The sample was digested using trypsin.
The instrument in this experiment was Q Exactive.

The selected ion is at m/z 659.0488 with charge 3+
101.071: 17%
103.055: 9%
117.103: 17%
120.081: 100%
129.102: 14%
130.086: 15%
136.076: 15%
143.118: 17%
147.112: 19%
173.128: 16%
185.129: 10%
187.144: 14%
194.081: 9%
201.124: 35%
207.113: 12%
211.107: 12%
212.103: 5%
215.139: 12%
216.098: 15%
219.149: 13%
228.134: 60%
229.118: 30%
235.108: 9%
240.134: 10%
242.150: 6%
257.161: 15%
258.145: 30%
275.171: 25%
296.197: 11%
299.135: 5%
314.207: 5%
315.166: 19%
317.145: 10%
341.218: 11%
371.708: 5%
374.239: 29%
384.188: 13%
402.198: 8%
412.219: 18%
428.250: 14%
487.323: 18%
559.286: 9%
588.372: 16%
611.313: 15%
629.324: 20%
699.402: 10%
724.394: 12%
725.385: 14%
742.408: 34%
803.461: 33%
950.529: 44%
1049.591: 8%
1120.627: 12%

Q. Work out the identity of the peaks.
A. imm F = 120.081; b2+ = 228.134; y8+ = 950.529; internal LS = 201.124; b7+ = 742.408; y7+ = 803.461; y2-NH3+ = 258.145; y3+ = 374.239; y2+ = 275.171; b6+ = 629.324; y1+ = 147.112; internal LSN = 315.166; y4+ = 487.323; imm Q = 101.071; internal LS-CO = 173.128; y5+ = 588.372; y2-H2O+ = 257.161; y1-NH3+ = 130.086; b6-H2O+ = 611.313; internal SQ = 216.098; internal TL-CO = 187.144; b7-NH3+ = 725.385; b4+ = 428.250; y1-H2O+ = 129.102; b2-NH3+ = 211.107; b7-H2O+ = 724.394; y10+ = 1120.627; internal FS-CO = 207.113; internal TL = 215.139; b3+ = 341.218; internal SLI-H2O = 296.197; internal SQT = 317.145; y6-NH3+ = 699.402; internal IA = 185.129; internal FS = 235.108; internal LSNS = 402.198; y9+ = 1049.591; internal QL = 242.150; internal SQT-H2O = 299.135; internal SLI = 314.207

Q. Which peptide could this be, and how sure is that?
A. VQLSNSLIAVFSQTLVQK - firm

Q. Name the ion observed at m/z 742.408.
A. At m/z 742.408: b7+, corresponding to the first 7 residues (VQLSNSL), charge 1+.